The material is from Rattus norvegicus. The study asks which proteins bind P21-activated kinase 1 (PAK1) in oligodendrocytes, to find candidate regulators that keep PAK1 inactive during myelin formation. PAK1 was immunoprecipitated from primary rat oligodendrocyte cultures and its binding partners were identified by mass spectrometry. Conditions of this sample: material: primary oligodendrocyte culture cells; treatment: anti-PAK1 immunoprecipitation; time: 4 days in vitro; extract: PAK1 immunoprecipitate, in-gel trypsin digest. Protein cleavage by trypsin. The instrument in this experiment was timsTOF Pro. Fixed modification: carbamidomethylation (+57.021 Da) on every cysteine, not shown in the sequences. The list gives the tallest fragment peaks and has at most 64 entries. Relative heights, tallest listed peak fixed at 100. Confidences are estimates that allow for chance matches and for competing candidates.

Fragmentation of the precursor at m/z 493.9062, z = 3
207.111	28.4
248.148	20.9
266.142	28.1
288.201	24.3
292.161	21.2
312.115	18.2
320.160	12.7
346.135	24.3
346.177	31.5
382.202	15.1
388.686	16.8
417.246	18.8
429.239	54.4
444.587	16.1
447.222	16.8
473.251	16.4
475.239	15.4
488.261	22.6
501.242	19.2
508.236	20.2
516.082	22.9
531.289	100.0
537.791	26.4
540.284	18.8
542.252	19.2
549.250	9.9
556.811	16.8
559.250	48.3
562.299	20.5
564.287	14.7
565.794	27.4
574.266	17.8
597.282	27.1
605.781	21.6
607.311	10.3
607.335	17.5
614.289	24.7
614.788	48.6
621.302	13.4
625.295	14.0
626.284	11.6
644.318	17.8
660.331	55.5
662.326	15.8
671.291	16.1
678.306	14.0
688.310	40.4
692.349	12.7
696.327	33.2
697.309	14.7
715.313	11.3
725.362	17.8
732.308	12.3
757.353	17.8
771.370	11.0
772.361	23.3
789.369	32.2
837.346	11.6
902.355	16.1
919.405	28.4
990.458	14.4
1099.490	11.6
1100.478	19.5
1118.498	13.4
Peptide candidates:
- AYKQAEEENELR [confident, 99%]
Chemical formula: C62H98N18O24; Calculated mass: 1478.7001 Da; Bond coverage: 7 of 11; Protein's organism: Rattus norvegicus; Observed mass: 1478.697 Da
Fragment annotation:
207.111	28.4 a2
248.148	20.9 ?
266.142	28.1 ?
288.201	24.3 y2
292.161	21.2 ?
312.115	18.2 ?
320.160	12.7 ?
346.135	24.3 ?
346.177	31.5 b6²⁺
382.202	15.1 ?
388.686	16.8 ?
417.246	18.8 y3
429.239	54.4 ?
444.587	16.1 ?
447.222	16.8 ?
473.251	16.4 b4-H2O
475.239	15.4 ?
488.261	22.6 ?
501.242	19.2 ?
508.236	20.2 ?
516.082	22.9 ?
531.289	100.0 y4
537.791	26.4 ?
540.284	18.8 ?
542.252	19.2 ?
549.250	9.9 ?
556.811	16.8 ?
559.250	48.3 y9²⁺
562.299	20.5 b5
564.287	14.7 ?
565.794	27.4 ?
574.266	17.8 ?
597.282	27.1 ?
605.781	21.6 ?
607.311	10.3 ?
607.335	17.5 ?
614.289	24.7 ?
614.788	48.6 y10-NH3²⁺
621.302	13.4 ?
625.295	14.0 ?
626.284	11.6 ?
644.318	17.8 ?
660.331	55.5 y5
662.326	15.8 ?
671.291	16.1 ?
678.306	14.0 ?
688.310	40.4 ?
692.349	12.7 ?
696.327	33.2 y11-NH3²⁺
697.309	14.7 ?
715.313	11.3 ?
725.362	17.8 ?
732.308	12.3 ?
757.353	17.8 ?
771.370	11.0 y6-H2O
772.361	23.3 y6-NH3
789.369	32.2 y6
837.346	11.6 ?
902.355	16.1 ?
919.405	28.4 ?
990.458	14.4 ?
1099.490	11.6 y9-H2O
1100.478	19.5 y9-NH3
1118.498	13.4 ?